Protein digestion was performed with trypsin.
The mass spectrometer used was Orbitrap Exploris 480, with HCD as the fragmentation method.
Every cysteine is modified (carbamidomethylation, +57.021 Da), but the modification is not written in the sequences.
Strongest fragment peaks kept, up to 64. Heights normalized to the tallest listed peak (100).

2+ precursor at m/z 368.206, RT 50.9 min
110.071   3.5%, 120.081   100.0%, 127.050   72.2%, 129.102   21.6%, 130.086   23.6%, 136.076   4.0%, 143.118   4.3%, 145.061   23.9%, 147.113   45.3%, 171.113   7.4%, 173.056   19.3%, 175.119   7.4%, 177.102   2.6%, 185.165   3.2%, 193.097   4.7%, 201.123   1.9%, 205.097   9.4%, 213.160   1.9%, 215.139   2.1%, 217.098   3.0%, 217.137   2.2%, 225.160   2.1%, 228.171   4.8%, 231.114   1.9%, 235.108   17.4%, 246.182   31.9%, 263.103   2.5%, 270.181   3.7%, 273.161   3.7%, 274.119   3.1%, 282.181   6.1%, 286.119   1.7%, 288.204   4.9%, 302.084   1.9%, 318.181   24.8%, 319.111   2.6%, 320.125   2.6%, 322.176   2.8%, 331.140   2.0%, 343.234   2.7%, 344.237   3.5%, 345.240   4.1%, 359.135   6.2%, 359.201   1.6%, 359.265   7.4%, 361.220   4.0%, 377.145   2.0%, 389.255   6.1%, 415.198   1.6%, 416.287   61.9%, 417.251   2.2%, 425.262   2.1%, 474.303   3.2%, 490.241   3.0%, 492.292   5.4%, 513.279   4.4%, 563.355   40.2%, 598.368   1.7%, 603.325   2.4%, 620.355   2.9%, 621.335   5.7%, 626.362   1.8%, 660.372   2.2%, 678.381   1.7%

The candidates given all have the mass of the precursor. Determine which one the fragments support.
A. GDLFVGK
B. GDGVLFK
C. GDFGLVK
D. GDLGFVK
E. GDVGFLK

Option C. Series b and y, matched ions: 5 for A, 5 for B, 10 for C, 6 for D and 5 for E.

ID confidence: firm
Peak annotations:
imm. F: 120.081
y4: 416.287
y1: 147.113
y5: 563.355
y2: 246.182
int FGL: 318.181
a2: 145.061
y1-17: 130.086
y1-18: 129.102
b2: 173.056
int DF-28: 235.108
int FG: 205.097
int GL: 171.113
y3: 359.265
b4-18: 359.135
y5(2+): 282.181
y2-18: 228.171
int GL-28: 143.118
int GLV: 270.181
int LV-28: 185.165
int FG-28: 177.102
b3: 320.125
int DF: 263.103
y6-18: 660.372
int FGLV: 417.251
b4: 377.145
int LV: 213.160
y6: 678.381
precursor-18(2+): 359.201